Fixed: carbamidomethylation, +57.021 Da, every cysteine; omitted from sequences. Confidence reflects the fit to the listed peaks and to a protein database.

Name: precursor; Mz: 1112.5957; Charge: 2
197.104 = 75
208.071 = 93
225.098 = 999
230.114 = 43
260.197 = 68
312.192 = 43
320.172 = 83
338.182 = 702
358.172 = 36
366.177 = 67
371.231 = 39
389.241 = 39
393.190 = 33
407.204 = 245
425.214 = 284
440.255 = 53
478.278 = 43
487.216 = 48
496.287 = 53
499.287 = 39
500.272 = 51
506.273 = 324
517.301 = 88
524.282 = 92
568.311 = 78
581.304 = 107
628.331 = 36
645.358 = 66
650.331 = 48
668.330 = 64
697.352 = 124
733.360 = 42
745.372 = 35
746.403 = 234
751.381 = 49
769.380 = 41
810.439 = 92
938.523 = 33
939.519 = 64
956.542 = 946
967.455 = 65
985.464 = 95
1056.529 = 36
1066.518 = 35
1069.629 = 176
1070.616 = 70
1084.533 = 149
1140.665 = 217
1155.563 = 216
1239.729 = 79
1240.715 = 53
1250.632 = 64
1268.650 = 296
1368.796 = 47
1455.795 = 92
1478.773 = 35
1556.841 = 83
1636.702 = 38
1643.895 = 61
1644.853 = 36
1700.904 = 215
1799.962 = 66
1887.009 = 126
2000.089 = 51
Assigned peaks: 260.197: y2 +LK, 389.241: y3 +E, 517.301: y4 +Q, 645.358: y5 +Q, 746.403: y6 +T, 956.542: y8 +PI, 1069.629: y9 +L, 1140.665: y10 +A, 1239.729: y11 +V, 1455.795: y13 +SE, 1556.841: y14 +T, 1643.895: y15 +S, 1700.904: y16 +G, 1799.962: y17 +V, 1887.009: y18 +S, 2000.089: y19 +L, 225.098: b2 +SH, 338.182: b3 +L, 425.214: b4 +S, 524.282: b5 +V, 581.304: b6 +G, 668.330: b7 +S, 769.380: b8 +T, 985.464: b10 +SE, 1084.533: b11 +V, 1155.563: b12 +A, 1268.650: b13 +L, 1478.773: b15 +PI, 371.231: y3-H2O, 499.287: y4-H2O, 500.272: y4-NH3, 628.331: y5-NH3, 938.523: y8-H2O, 939.519: y8-NH3, 320.172: b3-H2O, 407.204: b4-H2O, 506.273: b5-H2O, 650.331: b7-H2O, 751.381: b8-H2O, 967.455: b10-H2O, 1066.518: b11-H2O, 1250.632: b13-H2O, 197.104: a2, 496.287: a5, 1056.529: a11, 230.114: internal TQ, 312.192: internal PIT, 358.172: internal TQQ, 487.216: internal TQQE, 568.311: internal PITQQ, 697.352: internal PITQQE
Proposed sequence: SHLSVGSTSEVALPITQQELK
Posterior probability: 99%
Modified residues: none; Precursor error: +1.0 ppm; Intensity explained: 91%; Bonds covered: 16 of 20; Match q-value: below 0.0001; Source protein: Calponin-homology (CH) domain-containing protein (fln-1, U4PBJ9); Residues: 1575-1595; Taxon: Caenorhabditis elegans; Neutral mass: 2223.177 Da

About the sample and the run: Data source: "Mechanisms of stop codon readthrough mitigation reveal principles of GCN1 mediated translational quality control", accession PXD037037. The study covers Caenorhabditis elegans and Homo sapiens. The protease here was trypsin. Fragmentation: HCD; instrument: Q Exactive HF.